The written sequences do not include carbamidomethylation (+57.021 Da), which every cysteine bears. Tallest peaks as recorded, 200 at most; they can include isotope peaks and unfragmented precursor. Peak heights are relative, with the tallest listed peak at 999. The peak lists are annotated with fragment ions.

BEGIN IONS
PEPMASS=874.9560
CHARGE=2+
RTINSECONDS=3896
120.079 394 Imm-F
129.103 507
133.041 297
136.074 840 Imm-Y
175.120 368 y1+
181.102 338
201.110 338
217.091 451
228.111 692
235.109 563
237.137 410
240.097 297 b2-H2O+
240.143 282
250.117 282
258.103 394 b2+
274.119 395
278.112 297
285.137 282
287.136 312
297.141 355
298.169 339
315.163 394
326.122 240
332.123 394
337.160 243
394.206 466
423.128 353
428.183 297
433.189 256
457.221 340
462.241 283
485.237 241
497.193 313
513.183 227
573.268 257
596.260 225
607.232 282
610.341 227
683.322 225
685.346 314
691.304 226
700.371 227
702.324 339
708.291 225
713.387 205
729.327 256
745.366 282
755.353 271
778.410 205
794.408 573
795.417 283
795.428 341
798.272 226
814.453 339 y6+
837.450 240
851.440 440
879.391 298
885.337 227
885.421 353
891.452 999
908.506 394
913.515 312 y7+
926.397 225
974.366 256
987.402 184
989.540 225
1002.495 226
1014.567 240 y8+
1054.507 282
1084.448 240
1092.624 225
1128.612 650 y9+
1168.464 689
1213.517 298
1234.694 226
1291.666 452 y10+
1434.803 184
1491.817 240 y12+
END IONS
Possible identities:
1. EQSIYNTVFHELIR, 0.99
Mods: none
Molecular formula: C79H121N21O24
Precursor error: +4.6 ppm
Explained intensity: 17%
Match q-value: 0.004

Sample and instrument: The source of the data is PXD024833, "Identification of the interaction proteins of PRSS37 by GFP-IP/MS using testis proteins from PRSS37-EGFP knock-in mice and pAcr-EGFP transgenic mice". Species: Mus musculus. The study seeks interaction partners of the testis serine protease PRSS37. GFP immunoprecipitations from testis lysates of PRSS37-EGFP knock-in heterozygous mice (three) were compared with those from pAcr-EGFP transgenic mice (three), which served as negative controls for nonspecific binding to anti-GFP beads. Sample details: material: testis; genotype: PRSS37-EGFP knock-in heterozygous; extract: anti-GFP immunoprecipitation. The sample was digested using trypsin. What were the spectra measured on? TripleTOF 5600.